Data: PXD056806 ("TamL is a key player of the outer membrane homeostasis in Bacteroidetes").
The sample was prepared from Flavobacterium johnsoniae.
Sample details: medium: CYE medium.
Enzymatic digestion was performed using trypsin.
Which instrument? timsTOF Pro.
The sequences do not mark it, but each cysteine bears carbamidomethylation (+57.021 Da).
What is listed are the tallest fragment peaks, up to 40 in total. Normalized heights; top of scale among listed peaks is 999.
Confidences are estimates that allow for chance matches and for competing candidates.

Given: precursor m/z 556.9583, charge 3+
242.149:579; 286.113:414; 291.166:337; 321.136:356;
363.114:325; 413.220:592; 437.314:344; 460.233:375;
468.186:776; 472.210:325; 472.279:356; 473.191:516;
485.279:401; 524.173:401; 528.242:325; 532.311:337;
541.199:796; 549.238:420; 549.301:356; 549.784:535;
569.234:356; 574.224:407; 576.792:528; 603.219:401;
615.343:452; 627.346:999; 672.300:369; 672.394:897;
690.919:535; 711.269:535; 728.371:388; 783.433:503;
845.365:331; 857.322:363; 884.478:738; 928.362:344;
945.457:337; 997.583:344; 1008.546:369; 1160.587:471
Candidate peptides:
1. SGENGNILTGVTIHEK 0.90
Molecular formula: C70H117N21O26; Theoretical neutral mass: 1667.8479 Da; Matched intensity: 26%
Interpreted peaks:
242.149:579 <none>; 286.113:414 <internal NGN>; 291.166:337 <none>; 321.136:356 <none>;
363.114:325 <none>; 413.220:592 <y3>; 437.314:344 <none>; 460.233:375 <none>;
468.186:776 <none>; 472.210:325 <none>; 472.279:356 <none>; 473.191:516 <none>;
485.279:401 <none>; 524.173:401 <none>; 528.242:325 <none>; 532.311:337 <none>;
541.199:796 <b6-H2O>; 549.238:420 <none>; 549.301:356 <none>; 549.784:535 <none>;
569.234:356 <none>; 574.224:407 <none>; 576.792:528 <none>; 603.219:401 <none>;
615.343:452 <none>; 627.346:999 <y5>; 672.300:369 <b7>; 672.394:897 <none>;
690.919:535 <none>; 711.269:535 <none>; 728.371:388 <none>; 783.433:503 <y7>;
845.365:331 <none>; 857.322:363 <none>; 884.478:738 <y8>; 928.362:344 <none>;
945.457:337 <none>; 997.583:344 <y9>; 1008.546:369 <none>; 1160.587:471 <none>